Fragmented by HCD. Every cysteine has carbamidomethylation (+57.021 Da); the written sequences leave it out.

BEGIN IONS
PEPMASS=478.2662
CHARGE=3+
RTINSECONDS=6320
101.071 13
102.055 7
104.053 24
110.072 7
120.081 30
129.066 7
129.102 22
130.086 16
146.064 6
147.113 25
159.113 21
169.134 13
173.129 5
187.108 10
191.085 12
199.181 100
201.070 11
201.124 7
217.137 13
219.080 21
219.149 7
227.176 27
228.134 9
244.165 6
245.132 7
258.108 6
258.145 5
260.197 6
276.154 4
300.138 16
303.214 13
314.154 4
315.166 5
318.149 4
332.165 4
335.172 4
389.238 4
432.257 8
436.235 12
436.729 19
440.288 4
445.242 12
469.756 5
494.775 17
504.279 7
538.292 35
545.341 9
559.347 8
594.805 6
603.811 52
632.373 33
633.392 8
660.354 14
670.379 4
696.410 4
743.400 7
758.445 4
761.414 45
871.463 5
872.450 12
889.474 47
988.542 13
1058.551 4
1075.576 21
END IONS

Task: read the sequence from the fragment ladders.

With a charge of 3+, the precursor at m/z 478.2662 amounts to 1431.777 Da as a neutral molecule.

Start at 19.018 (water plus a proton) and follow the y series from the C-terminus:
y1 147.113: +128.095 = K
y2 303.214: +156.101 = R
y3 432.257: +129.043 = E
y4 545.341: +113.084 = L/I
y5 632.373: +87.032 = S
y6 761.414: +129.041 = E
y7 889.474: +128.060 = Q
y8 988.542: +99.068 = V
y9 1075.576: +87.034 = S
From: last y ion; to: whole peptide (MH+); difference: 357.21 = a gap, not read here

Combined: [357.21]SVQESLERK. These steps give only the mass of each gap. Mass does not tell L from I, so L stands for either.

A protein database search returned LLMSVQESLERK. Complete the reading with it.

357.21 = LLM (calculated 357.209)
Peptide mass: 1431.776 Da (calculated).

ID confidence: secure
Marked peaks: 147.113 y1 | 303.214 y2 | 432.257 y3 | 545.341 y4 | 632.373 y5 | 761.414 y6 | 889.474 y7 | 988.542 y8 | 494.775 y8 2+ | 1075.576 y9 | 538.292 y9 2+ | 603.811 y10 2+ | 660.354 y11 2+ | 227.176 b2 | 129.102 y1-H2O | 130.086 y1-NH3 | 743.400 y6-H2O | 871.463 y7-H2O | 872.450 y7-NH3 | 436.235 y7-H2O 2+ | 436.729 y7-NH3 2+ | 1058.551 y9-NH3 | 594.805 y10-H2O 2+ | 199.181 a2 | 159.113 internal SV-CO | 173.129 internal SL-CO | 187.108 internal SV | 191.085 internal MS-CO | 201.070 internal MS-H2O | 201.124 internal SL | 217.137 internal LM-CO | 219.080 internal MS | 228.134 internal VQ | 245.132 internal LM | 258.108 internal QE | 300.138 internal MSV-H2O | 314.154 internal LMS-H2O | 315.166 internal SVQ | 318.149 internal MSV | 332.165 internal LMS | 101.071 imm Q | 102.055 imm E | 104.053 imm M